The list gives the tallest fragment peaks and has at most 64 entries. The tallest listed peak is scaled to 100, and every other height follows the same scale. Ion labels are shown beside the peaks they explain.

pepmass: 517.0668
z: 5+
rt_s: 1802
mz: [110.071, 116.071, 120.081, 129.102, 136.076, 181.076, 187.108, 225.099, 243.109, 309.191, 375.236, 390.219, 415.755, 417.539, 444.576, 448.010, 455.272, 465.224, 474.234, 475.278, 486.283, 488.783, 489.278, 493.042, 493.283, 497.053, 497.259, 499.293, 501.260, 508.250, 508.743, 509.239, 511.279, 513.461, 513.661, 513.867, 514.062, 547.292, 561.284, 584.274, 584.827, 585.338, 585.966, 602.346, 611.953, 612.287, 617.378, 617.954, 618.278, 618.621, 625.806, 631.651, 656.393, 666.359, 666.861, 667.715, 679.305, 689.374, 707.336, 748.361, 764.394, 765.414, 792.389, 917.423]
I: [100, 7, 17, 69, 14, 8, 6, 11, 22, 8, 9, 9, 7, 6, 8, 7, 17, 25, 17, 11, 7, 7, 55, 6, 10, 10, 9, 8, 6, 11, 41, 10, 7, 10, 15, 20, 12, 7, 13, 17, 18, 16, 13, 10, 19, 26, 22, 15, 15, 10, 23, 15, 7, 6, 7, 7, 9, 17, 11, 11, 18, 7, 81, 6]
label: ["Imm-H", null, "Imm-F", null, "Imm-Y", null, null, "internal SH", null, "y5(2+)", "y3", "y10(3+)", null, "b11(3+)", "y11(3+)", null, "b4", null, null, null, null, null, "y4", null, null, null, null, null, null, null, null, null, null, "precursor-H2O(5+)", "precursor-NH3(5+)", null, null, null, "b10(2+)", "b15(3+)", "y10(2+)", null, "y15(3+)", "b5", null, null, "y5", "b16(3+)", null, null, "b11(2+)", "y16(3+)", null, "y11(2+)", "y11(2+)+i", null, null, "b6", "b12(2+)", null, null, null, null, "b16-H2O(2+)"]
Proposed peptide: ARLNFSHGTHEYHAETIKNVRT
Reliability: 0.99
Modifications: none; Molecular formula: C112H173N37O34; Error: +1.2 ppm; Explained intensity: 45%; Bond coverage: 12 of 21; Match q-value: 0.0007; Source protein: Pyruvate kinase PKM (PKM, P14618); Position in protein: 72-93; Protein's organism: Homo sapiens; Neutral mass: 2580.298 Da

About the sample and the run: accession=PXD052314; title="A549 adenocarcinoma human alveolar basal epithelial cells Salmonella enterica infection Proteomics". The study's record names Escherichia coli and Homo sapiens. Sample conditions: strain: A549; material: cells. Keep in mind that nobody digested this sample with a protease before measuring it. Acquisition: HCD on Orbitrap Exploris 480.